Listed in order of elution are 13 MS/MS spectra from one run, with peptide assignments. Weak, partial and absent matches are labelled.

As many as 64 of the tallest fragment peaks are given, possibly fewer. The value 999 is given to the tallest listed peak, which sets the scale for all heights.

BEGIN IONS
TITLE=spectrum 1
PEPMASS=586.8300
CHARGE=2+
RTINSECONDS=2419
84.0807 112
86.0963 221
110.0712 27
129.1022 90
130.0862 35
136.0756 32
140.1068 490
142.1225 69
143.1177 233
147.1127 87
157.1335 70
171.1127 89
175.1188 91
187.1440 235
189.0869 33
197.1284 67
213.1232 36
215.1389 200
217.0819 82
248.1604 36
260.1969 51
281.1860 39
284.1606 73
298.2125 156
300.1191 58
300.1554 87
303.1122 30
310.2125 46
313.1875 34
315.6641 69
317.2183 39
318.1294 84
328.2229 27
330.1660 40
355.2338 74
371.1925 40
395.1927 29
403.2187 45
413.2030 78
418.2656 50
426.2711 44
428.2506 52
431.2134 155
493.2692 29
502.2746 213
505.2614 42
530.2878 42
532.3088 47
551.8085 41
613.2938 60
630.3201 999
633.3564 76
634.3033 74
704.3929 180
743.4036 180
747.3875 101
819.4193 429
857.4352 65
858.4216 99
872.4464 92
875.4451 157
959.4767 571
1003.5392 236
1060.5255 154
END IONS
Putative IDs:
* LK[Propionyl]QIEEQTK (likely, 80%)
Identified fragments: 86.10: imm. L/I | 875.45: y7 | 298.21: b2 | 84.08: imm. K-NH3 | 747.39: y6 | 858.42: y7-NH3 | 129.10: y1-H2O | 147.11: y1 | 634.30: y5 | 857.44: y7-H2O | 426.27: b3 | 530.29: y8^2 | 505.26: y4 | 281.19: b2-NH3 | 248.16: y2 | 130.09: y1-NH3

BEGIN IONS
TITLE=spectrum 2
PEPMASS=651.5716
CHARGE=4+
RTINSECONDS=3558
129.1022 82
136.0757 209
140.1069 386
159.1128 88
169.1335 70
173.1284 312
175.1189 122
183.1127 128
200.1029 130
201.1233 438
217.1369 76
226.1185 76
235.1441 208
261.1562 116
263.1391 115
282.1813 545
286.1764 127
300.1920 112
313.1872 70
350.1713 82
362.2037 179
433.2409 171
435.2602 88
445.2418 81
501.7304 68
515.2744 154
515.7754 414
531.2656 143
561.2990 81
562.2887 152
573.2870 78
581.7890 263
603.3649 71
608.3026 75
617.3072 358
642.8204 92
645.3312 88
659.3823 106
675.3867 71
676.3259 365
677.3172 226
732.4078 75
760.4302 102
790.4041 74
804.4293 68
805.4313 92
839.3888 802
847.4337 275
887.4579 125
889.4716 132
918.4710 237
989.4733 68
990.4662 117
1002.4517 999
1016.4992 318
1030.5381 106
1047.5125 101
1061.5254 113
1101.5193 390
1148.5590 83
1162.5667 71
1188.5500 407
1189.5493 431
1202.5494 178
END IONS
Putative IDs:
* LMELHGEGSSSGK[Propionyl]ATGDETGAKVER as its M+1 isotope (toss-up, 40%)
Identified fragments: 676.33: b13-H2O^2 | 617.31: y12^2 | 581.79: y11^2 | 531.27: y10^2 | 889.47: y8 | 175.12: y1 | 1061.53: y10 | 659.38: y6 | 760.43: y7 | 445.24: y8^2 | 217.14: a2 | 608.30: y12-H2O^2 | 1162.57: y11

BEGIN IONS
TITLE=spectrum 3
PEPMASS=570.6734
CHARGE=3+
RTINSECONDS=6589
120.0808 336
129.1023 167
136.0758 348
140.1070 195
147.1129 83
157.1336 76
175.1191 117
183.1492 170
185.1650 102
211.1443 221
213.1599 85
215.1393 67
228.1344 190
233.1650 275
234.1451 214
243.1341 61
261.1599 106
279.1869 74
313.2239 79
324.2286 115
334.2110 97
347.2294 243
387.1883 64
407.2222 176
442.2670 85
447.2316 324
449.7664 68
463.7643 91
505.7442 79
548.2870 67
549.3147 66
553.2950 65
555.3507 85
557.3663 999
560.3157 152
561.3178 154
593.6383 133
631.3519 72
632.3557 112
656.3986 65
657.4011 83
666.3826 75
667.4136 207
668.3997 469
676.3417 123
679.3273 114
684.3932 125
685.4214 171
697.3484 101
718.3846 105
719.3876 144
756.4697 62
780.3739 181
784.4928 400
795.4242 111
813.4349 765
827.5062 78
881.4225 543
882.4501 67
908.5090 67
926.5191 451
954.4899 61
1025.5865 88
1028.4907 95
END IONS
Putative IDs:
* KK[Propionyl]ELEEIVQPIISK (likely, 70%)
* K[Propionyl]KELEEIVQPIISK (long shot, 20%)
Identified fragments for the leading candidate: 557.37: y5 | 813.43: b6 | 668.40: y6-NH3 | 926.52: b7 | 784.49: y7 | 347.23: y3 | 211.14: internal-PI | 234.15: y2 | 667.41: y6-H2O | 228.13: internal-VQ | 407.22: b6^2 | 685.42: y6 | 183.15: internal-PI-CO | 129.10: y1-H2O | 684.39: b5 | 324.23: internal-PII | 795.42: b6-H2O | 185.17: internal-IV-CO | 334.21: y6-H2O^2 | 463.76: b7^2 | 1025.59: b8 | 213.16: internal-IV | 442.27: b3 | 555.35: b4 | 147.11: y1 | 313.22: b2 | 666.38: b5-H2O | 279.19: y5^2 | 908.51: b7-H2O | 215.14: internal-EL-CO | 656.40: a5 | 243.13: internal-EL

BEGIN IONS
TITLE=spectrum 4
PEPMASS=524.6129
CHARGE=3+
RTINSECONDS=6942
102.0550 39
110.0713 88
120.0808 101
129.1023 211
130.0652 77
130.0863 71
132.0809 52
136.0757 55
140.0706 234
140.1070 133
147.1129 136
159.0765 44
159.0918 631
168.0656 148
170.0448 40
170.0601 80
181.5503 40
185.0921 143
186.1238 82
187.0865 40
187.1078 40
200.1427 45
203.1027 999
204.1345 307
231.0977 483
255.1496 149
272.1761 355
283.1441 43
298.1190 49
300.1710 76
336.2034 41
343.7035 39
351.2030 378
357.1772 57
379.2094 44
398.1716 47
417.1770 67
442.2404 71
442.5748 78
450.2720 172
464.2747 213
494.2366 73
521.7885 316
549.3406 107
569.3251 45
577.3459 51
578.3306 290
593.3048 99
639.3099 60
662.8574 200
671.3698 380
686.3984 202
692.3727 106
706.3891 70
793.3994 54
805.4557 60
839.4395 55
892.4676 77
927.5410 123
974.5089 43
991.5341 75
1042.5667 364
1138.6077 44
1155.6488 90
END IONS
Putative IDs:
* TEWLDGK[Propionyl]HVVFGK (very likely, 90%)
Identified fragments: 203.10: a2 | 159.09: imm. W | 231.10: b2 | 671.37: y11^2 | 351.20: y3 | 1042.57: y9 | 272.18: internal-WL-CO | 521.79: y9^2 | 204.13: y2 | 578.33: y10^2 | 464.27: y8^2 | 129.10: y1-H2O | 686.40: y6 | 662.86: y11-NH3^2 | 450.27: y4 | 147.11: y1 | 927.54: y8 | 549.34: y5 | 120.08: imm. F | 1155.65: y10 | 110.07: imm. H | 186.12: y2-H2O | 300.17: internal-WL | 494.24: internal-DGK[Propionyl]H | 130.09: y1-NH3 | 417.18: b3 | 357.18: internal-DGK[Propionyl] | 569.33: y10-H2O^2 | 379.21: internal-GK[Propionyl]H | 336.20: internal-HVV | 187.11: y2-NH3 | 102.06: imm. E | 343.70: y6^2

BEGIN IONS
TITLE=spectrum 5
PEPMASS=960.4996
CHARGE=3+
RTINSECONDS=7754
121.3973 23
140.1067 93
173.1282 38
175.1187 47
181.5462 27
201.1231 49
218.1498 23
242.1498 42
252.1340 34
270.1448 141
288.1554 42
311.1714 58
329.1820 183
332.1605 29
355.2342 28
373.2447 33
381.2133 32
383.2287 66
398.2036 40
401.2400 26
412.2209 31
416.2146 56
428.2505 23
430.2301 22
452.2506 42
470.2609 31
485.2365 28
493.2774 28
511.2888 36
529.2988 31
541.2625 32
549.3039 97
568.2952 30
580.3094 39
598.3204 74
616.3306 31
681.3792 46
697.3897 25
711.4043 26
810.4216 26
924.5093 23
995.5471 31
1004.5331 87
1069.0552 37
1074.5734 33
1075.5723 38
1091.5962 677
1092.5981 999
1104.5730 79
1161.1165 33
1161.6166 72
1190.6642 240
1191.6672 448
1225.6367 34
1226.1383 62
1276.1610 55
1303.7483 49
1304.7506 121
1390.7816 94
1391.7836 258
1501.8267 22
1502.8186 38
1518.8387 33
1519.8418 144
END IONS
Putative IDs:
* SGK[Propionyl]TELAEPIAIRPTSETVMYPAYAK (toss-up, 40%)
Identified fragments: 329.18: b3 | 1519.84: b14 | 549.30: y5 | 1004.53: y18^2 | 1104.57: y20^2 | 1161.62: y21^2+i | 1226.14: y22^2+i | 311.17: b3-H2O | 1276.16: y23^2 | 201.12: y2-NH3 | 452.25: y4 | 1502.82: b14-NH3 | 1075.57: b20-H2O^2 | 1069.06: y19^2 | 1225.64: y22^2 | 1161.12: y21^2 | 541.26: b5-H2O | 381.21: y3 | 412.22: b4-H2O | 332.16: internal-YPA | 218.15: y2 | 1501.83: b14-H2O | 430.23: b4

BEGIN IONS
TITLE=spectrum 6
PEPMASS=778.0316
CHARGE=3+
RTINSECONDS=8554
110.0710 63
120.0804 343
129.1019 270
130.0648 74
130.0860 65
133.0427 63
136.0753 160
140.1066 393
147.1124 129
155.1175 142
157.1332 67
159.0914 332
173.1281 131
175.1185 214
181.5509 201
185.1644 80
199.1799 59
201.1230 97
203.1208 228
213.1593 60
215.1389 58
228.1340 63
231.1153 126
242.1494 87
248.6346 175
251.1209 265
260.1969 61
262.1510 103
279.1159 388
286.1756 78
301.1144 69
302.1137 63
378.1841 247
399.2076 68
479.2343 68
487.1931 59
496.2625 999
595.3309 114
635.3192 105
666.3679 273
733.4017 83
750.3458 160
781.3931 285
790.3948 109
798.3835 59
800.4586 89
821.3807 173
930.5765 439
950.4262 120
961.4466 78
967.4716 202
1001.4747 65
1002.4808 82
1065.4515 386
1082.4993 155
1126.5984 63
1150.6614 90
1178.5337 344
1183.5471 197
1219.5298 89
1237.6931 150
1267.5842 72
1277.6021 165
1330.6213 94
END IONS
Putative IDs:
* VMTK[Propionyl]DGQWFTDWDAVPHSR (likely, 80%)
Identified fragments: 496.26: y4 | 120.08: imm. F | 159.09: imm. W | 781.39: y7 | 666.37: y6 | 203.12: a2 | 175.12: y1 | 967.47: y8 | 1183.55: y10 | 248.63: y4^2 | 1082.50: y9 | 231.12: b2 | 595.33: y5 | 262.15: y2 | 1330.62: y11 | 286.18: internal-TK[Propionyl] | 301.11: internal-DGQ | 399.21: y3 | 479.23: y4-NH3 | 302.11: internal-DW | 110.07: imm. H | 487.19: internal-DGQW | 798.38: b7-H2O

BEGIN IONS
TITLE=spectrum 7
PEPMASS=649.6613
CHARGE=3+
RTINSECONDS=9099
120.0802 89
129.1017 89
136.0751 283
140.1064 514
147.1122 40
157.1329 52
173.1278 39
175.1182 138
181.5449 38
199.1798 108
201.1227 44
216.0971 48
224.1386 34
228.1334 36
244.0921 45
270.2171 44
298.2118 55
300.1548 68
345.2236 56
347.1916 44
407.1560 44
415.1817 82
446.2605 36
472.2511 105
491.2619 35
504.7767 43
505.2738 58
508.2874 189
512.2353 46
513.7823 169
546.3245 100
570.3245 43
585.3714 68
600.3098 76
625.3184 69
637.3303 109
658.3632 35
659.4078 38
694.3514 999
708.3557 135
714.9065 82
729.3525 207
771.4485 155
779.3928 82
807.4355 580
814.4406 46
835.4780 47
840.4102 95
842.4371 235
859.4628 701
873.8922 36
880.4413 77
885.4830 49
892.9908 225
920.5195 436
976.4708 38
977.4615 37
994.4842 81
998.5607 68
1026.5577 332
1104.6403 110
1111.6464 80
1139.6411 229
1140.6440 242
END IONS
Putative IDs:
* K[Propionyl]DDPLTNLNTAFDVAEK (toss-up, 40%)
Identified fragments: 708.36: y6 | 840.41: b7 | 129.10: y1-H2O | 120.08: imm. F | 415.18: b3 | 779.39: y7 | 994.48: y9 | 880.44: y8 | 625.32: b5 | 300.15: b2 | 157.13: a1 | 512.24: b4 | 347.19: y3 | 147.11: y1 | 976.47: y9-H2O | 977.46: y9-NH3 | 446.26: y4

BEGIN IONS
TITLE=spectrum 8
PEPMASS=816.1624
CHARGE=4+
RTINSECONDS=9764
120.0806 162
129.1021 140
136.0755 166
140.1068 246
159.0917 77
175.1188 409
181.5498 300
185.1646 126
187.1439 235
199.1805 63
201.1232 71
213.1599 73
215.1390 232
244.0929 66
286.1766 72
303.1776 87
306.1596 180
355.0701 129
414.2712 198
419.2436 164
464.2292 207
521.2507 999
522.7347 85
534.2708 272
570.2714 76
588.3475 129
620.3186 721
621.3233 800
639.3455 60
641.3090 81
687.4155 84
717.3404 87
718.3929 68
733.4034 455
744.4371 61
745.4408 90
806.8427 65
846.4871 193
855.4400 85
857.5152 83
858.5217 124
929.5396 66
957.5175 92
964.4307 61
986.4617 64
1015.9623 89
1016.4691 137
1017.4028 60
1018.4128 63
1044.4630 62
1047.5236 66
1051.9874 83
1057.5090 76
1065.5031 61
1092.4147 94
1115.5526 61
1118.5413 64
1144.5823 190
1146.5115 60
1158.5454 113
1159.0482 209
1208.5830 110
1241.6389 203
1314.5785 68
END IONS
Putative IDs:
* TIAPC[Carbamidomethyl]QK[Propionyl]AMQDAEVSKSDIGEVILVGGMTR as its M+1 isotope (toss-up, 40%)
Identified fragments: 521.25: y5 | 621.32: y6+i | 620.32: y6 | 733.40: y7 | 175.12: y1 | 187.14: a2 | 215.14: b2 | 1159.05: b21^2+i | 464.23: y4 | 846.49: y8 | 1158.55: b21^2 | 855.44: b7 | 641.31: internal-PC[Carbamidomethyl]QK[Propionyl]A | 1057.51: b9 | 570.27: internal-PC[Carbamidomethyl]QK[Propionyl] | 286.18: b3

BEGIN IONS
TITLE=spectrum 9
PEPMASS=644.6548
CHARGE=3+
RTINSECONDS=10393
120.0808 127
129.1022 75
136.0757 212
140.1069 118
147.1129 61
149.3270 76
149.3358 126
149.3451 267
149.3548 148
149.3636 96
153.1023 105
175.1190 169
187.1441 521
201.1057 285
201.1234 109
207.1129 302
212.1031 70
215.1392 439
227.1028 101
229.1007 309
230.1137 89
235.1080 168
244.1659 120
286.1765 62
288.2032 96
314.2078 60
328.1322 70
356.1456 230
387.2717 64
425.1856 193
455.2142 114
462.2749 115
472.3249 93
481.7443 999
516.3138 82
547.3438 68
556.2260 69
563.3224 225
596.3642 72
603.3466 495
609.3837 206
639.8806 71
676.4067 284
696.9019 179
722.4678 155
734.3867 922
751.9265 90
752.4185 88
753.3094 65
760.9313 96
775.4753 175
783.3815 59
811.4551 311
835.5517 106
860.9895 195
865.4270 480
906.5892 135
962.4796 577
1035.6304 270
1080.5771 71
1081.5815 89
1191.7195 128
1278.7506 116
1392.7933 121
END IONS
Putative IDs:
* SFYPEEVSSMVLTK[Propionyl]MK (toss-up, 40%)
Identified fragments: 207.11: a2 | 676.41: y5 | 563.32: y4 | 136.08: imm. Y | 775.48: y6 | 235.11: b2 | 120.08: imm. F | 462.27: y3 | 1081.58: y9+i | 129.10: y1-H2O | 1080.58: y9 | 753.31: b6 | 147.11: y1

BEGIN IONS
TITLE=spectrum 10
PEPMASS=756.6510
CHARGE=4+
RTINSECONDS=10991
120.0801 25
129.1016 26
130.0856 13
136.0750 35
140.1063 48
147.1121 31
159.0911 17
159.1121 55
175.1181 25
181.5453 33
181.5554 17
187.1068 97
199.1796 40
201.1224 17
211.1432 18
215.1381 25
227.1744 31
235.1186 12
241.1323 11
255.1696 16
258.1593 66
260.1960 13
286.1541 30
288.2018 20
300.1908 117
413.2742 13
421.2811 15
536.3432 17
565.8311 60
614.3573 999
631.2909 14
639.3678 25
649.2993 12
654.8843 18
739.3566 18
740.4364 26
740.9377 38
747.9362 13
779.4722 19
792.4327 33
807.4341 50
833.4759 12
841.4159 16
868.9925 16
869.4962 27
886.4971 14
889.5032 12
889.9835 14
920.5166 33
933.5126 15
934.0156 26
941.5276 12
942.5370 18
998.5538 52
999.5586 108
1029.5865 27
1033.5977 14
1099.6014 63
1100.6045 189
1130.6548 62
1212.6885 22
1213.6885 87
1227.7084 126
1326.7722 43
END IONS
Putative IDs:
* YGPSLMPGGNK[Propionyl]EAWPHIK[Propionyl]TIFQGIAAK (long shot, 30%)
Identified fragments: 740.94: y13^2+i | 136.08: imm. Y | 792.43: y21^3 | 147.11: y1 | 869.50: y15^2+i | 129.10: y1-H2O | 740.44: y13^2 | 934.02: y16^2+i | 120.08: imm. F | 159.09: imm. W | 201.12: y2-NH3 | 868.99: y15^2 | 933.51: y16^2 | 631.29: b6-H2O | 130.09: y1-NH3 | 649.30: b6 | 833.48: y14^2

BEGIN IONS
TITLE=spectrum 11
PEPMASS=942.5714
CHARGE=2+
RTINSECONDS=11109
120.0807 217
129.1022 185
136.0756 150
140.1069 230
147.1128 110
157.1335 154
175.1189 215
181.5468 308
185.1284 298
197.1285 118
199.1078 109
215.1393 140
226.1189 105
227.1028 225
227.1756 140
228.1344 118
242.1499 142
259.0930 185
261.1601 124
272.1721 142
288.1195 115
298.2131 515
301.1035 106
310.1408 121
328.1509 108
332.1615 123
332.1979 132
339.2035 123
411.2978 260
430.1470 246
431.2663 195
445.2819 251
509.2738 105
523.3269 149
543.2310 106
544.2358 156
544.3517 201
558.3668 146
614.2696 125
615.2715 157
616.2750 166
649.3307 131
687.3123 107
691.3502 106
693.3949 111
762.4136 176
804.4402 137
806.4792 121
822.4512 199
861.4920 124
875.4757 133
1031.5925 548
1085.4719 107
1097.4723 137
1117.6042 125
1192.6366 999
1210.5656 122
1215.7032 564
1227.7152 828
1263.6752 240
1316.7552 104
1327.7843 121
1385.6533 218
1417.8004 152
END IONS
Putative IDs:
* AIIIFVPVPQLK[Propionyl]SFQK (very likely, 90%)
Identified fragments: 1227.72: y10 | 1031.59: y8 | 298.21: b3 | 185.13: b2 | 411.30: b4 | 120.08: imm. F | 129.10: y1-H2O | 157.13: a2 | 523.33: internal-PQLK[Propionyl] | 558.37: b5 | 339.20: internal-PQL | 806.48: y6 | 693.39: y5 | 147.11: y1 | 509.27: y4

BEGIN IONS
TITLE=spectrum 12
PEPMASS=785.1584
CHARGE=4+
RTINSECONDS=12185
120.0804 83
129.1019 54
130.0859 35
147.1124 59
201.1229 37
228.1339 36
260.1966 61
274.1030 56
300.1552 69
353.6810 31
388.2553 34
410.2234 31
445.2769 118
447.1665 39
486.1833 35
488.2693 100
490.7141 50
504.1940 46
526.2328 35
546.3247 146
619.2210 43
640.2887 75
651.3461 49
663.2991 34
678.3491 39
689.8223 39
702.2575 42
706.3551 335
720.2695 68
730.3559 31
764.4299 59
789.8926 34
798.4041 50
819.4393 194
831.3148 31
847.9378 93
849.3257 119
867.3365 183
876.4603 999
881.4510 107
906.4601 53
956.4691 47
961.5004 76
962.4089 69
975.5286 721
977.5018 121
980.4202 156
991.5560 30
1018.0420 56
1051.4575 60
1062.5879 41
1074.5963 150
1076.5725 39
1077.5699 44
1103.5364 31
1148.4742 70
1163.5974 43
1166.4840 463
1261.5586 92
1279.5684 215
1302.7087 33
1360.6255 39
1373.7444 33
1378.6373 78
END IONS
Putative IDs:
* EVKGDLENAFLNLVQCIQNKPLYFADR (toss-up, 60%)
Identified fragments: 881.45: y7 | 847.94: y14^2 | 120.08: imm. F | 961.50: y16^2 | 1018.04: y17^2 | 798.40: y13^2 | 956.47: b9 | 201.12: a2 | 789.89: y13-NH3^2 | 1103.54: b10

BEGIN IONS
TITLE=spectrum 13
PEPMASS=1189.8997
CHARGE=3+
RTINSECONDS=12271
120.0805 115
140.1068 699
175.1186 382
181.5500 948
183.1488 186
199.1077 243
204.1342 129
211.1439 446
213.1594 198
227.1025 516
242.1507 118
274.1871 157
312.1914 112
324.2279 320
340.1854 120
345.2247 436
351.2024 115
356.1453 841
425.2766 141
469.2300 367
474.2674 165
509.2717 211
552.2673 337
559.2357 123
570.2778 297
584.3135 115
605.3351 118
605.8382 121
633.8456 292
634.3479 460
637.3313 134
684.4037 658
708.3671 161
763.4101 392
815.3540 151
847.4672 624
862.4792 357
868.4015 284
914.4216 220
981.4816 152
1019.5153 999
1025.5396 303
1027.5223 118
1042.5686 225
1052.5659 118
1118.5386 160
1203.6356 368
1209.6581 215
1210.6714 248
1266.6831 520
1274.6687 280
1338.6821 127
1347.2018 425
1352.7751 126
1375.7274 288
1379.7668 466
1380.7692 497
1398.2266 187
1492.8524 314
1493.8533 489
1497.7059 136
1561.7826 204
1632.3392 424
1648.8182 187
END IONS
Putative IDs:
* AEGSDVANAVLDGADC[Carbamidomethyl]IM[Oxidation]LSGETAK[Propionyl]GDYPLEAVR as its M+1 isotope (toss-up, 40%)
Identified fragments: 1019.52: y9 | 684.40: y6 | 847.47: y7 | 345.22: y3 | 175.12: y1 | 1203.64: y10 | 1375.73: y12 | 1274.67: y11 | 914.42: b10 | 1561.78: y14 | 1648.82: y15 | 474.27: y4 | 274.19: y2 | 815.35: b9 | 559.24: b6 | 340.19: internal-PLE

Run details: The study covers Escherichia coli and Homo sapiens. Recorded for this sample: strain: A549; material: cells; treatment: no fixation; dose: 1 mM labeling reagent; time: 30 min labeling; medium: Ham's F-12K with 10% FBS. enzyme=trypsin. For these measurements the instrument was Orbitrap Eclipse and fragmentation was done by HCD.